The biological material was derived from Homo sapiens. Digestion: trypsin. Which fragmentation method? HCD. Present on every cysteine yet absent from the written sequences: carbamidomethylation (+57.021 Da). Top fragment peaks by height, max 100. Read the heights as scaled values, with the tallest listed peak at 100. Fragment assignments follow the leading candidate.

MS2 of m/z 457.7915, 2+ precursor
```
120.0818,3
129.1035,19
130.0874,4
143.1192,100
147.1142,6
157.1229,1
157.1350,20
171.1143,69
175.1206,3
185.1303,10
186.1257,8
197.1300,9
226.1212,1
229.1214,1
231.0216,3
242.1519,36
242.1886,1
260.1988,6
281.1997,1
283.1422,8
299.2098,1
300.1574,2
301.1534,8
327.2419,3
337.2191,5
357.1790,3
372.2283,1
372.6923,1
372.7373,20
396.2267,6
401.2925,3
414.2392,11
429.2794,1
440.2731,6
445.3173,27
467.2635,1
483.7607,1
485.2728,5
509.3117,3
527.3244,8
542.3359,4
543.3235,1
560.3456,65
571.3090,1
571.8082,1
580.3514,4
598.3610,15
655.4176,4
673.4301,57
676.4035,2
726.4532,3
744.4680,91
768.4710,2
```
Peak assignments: 147.11: y1; 260.20: y2; 445.32: y4; 560.35: y5; 673.43: y6; 337.22: y6^2; 744.47: y7; 372.74: y7^2; 429.28: y8^2; 171.11: b2; 242.15: b3; 768.47: b8; 129.10: y1-18; 130.09: y1-17; 242.19: y2-18; 542.34: y5-18; 543.32: y5-17; 655.42: y6-18; 726.45: y7-18; 143.12: a2; 157.14: int LA-28; 185.13: int LA; 186.13: int GK; 229.12: int LD; 299.21: int GKL; 300.16: int ALD; 301.15: int DGK; 357.18: int ALDG; 414.24: int LDGK
Hits:
* GLALDGKLK 70%
* GIALDGKIK 30%
Neutral mass: 913.568 Da